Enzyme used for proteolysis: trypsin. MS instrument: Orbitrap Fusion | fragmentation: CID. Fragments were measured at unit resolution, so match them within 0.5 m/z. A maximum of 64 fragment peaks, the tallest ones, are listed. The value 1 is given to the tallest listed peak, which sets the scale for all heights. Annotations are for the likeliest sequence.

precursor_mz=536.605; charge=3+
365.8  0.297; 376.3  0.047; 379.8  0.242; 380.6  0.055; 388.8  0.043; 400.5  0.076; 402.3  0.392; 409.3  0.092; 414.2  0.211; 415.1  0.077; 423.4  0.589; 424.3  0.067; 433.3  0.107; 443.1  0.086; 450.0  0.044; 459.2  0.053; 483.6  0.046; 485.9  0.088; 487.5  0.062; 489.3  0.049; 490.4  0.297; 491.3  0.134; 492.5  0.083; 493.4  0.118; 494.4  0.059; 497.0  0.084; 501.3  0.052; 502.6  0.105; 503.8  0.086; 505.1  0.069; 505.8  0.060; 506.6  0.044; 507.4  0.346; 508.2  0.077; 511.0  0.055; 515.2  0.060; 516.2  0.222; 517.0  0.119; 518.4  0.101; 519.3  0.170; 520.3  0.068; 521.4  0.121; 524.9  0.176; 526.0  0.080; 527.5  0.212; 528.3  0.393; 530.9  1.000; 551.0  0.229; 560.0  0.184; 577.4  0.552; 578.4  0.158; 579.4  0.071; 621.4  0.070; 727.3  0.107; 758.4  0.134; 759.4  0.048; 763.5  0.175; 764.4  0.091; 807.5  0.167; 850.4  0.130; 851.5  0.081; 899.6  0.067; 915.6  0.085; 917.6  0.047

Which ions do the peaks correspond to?
y(2) +GK(tmt) (433.3) | y(3) +G (490.4) | y(4) +S (577.4) | y(5) +W (763.5) | y(6) +S (850.4) | y(9)+++ +C(cam)GH (402.3) | b(4) (621.4) | b(5) +H (758.4) | b(5)++ (379.8) | b(6)++ +S (423.4) | b(7)++ +W (516.2) | b(8)++ +S (560.0) | b(6)-H2O++ (414.2) | b(7)-H2O++ (507.4) | p-H2O+++ (530.9) | y(4) isotope (578.4) | b(5) isotope (759.4) | y(5) isotope (764.4) | y(6) isotope (851.5)

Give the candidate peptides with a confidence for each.
(tmt)-SSC(cam)GHSWSGGK(tmt) [99%]

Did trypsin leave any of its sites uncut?
The peptide contains none.

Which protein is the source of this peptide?
Filaggrin-2 (FLG2, Q5D862), residues 184 to 194.